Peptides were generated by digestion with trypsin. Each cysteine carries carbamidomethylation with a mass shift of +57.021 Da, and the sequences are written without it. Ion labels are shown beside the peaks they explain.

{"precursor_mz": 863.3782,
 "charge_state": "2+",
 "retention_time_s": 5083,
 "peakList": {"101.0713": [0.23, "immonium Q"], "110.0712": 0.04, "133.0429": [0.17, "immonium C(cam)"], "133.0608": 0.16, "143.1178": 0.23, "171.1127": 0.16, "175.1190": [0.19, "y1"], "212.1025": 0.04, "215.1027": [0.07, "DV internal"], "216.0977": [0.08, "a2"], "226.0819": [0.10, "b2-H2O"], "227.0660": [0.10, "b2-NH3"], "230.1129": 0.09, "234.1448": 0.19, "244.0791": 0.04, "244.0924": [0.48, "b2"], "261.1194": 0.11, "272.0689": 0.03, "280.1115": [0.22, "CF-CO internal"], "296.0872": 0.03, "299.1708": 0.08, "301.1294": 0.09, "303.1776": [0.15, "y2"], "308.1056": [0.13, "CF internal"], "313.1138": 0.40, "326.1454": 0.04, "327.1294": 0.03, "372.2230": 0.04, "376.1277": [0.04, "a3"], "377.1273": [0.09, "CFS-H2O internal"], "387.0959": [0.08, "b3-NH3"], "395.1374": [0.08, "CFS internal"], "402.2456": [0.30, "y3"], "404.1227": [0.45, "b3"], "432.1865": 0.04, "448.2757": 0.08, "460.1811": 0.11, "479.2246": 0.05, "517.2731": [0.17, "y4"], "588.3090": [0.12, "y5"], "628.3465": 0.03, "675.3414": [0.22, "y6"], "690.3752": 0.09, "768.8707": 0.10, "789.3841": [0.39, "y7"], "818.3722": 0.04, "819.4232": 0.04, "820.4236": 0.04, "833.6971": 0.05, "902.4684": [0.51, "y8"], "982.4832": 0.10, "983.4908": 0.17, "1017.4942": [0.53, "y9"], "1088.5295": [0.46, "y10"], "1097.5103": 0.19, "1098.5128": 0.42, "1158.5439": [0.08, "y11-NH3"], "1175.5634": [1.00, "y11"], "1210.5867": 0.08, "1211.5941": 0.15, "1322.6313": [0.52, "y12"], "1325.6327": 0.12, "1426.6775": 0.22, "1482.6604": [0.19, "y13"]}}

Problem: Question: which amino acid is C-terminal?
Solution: Arginine, i.e. R.

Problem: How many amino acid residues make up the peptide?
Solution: 15 amino acid residues.

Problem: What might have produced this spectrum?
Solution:
  DQCFSADLNSADVQR - 99%

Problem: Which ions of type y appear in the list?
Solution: y1, y2, y3, y4, y5, y6, y7, y8, y9, y10, y11, y12 and y13.

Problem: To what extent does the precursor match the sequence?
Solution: From the calculated m/z, 863.3785, an error of -0.3 ppm follows.

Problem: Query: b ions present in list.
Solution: b2 and b3.